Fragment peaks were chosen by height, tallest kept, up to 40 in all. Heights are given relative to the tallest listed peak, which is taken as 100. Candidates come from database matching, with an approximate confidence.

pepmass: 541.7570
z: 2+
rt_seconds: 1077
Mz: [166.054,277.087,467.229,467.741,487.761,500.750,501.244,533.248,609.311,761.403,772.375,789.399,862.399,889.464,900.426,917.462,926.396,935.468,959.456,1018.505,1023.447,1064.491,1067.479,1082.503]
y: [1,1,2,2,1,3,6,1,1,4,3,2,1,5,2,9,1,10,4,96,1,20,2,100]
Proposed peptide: RPRESYQM[Oxidation] - 0.90
Mods: oxidation on M8
Molecular formula: C44H71N15O15S
Theoretical neutral mass: 1081.4975 Da
Precursor mass error: +1.8 ppm
Bond coverage: 3 of 7
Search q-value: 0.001
Protein match: Disintegrin and metalloproteinase domain-containing protein 10 (ADAM10, O14672)
Stretches of unproven order: P2-Y6
Peak annotations:
- y1 +M[Oxidation], 166.054
- y7, 926.396
- b6, 789.399
- b7 +Q, 917.462
- y2-NH3, 277.087
- b5-NH3, 609.311
- b6-NH3, 772.375
- b7-NH3, 900.426
- a6, 761.403
- a7, 889.464
- precursor-NH3(2+), 533.248
- precursor, 1082.503

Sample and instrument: This sample is of Homo sapiens origin. Conditions of this sample: strain: C1R.B*35:01; material: B-lymphoblastoid cells; genotype: transfected with HLA-B*35:01; treatment: uninfected; extract: HLA class I peptides immunopurified with W6/32 antibody; fraction: pool 8. Protease digestion: not performed. Instrument for these spectra: Q Exactive.